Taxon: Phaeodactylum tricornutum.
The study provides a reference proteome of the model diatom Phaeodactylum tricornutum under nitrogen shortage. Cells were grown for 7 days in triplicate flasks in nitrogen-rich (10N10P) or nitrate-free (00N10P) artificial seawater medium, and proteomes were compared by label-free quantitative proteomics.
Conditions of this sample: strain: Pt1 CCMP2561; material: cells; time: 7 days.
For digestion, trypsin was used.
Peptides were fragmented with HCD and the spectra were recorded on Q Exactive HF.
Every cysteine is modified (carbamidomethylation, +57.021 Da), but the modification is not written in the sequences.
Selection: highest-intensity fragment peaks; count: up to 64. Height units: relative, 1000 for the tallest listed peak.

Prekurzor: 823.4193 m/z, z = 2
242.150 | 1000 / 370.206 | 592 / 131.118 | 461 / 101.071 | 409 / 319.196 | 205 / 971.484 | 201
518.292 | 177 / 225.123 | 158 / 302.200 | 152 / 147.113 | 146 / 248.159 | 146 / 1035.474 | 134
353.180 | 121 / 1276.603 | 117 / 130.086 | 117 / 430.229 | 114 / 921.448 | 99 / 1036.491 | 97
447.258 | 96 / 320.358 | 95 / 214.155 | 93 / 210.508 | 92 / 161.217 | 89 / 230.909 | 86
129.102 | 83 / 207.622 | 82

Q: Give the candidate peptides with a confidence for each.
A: LQQLQNM(ox)QQAQATK
Assignment confidence: 99%

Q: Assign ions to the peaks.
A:
| m/z | ion |
|---|---|
| 101.071 | immonium Q |
| 129.102 | y1-H2O |
| 130.086 | y1-NH3 |
| 147.113 | y1 |
| 214.155 | a2 |
| 225.123 | b2-NH3 |
| 242.150 | b2 |
| 248.159 | y2 |
| 319.196 | y3 |
| 353.180 | b3-NH3 |
| 370.206 | b3 |
| 430.229 | y4-NH3 |
| 447.258 | y4 |
| 518.292 | y5 |
| 921.448 | y8 |
| 971.484 | y9-CH4SO |
| 1035.474 | y9 |

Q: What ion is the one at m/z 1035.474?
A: The peak at m/z 1035.474 comes from y9, that is, the last 9 residues (NMQQAQATK), charge 1+.

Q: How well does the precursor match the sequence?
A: A theoretical m/z of 823.4200 puts the error at -0.8 ppm.

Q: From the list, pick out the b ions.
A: b2 and b3.